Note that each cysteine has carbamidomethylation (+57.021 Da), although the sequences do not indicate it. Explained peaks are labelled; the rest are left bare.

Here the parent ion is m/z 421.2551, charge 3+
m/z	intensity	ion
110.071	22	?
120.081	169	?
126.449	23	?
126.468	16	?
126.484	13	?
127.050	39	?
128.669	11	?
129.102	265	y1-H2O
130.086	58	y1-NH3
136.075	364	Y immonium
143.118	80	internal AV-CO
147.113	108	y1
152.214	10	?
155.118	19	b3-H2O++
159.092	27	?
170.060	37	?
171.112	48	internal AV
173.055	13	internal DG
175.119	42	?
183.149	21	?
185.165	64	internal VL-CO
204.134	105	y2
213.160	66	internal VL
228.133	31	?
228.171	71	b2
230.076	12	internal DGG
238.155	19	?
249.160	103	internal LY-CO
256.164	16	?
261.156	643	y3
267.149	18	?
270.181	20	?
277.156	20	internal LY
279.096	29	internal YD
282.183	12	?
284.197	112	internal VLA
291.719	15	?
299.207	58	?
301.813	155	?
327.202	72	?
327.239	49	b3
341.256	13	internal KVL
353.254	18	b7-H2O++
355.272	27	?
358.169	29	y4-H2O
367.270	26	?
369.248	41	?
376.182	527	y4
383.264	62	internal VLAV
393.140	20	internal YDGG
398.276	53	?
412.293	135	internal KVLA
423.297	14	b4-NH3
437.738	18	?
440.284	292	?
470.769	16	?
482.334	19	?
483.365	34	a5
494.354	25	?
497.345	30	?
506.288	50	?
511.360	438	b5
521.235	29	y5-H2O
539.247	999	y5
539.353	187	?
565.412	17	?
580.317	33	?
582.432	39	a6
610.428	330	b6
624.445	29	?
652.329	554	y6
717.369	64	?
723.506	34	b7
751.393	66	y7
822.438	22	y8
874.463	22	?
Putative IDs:
#1 VKVLAVLYDGGK (prob. 0.99)
PTMs: none
Molecular formula: C59H100N14O16
Calculated mass: 1260.7442 Da
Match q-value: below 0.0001
Protein: Formate dehydrogenase (SMACR_02657, A0A8S9A2M9)
Position in protein: 75-86
Residues the ladder does not order: V1-K2

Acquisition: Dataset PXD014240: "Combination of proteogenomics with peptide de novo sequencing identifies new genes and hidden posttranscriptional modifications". The sample was sourced from Sordaria macrospora. enzyme=trypsin.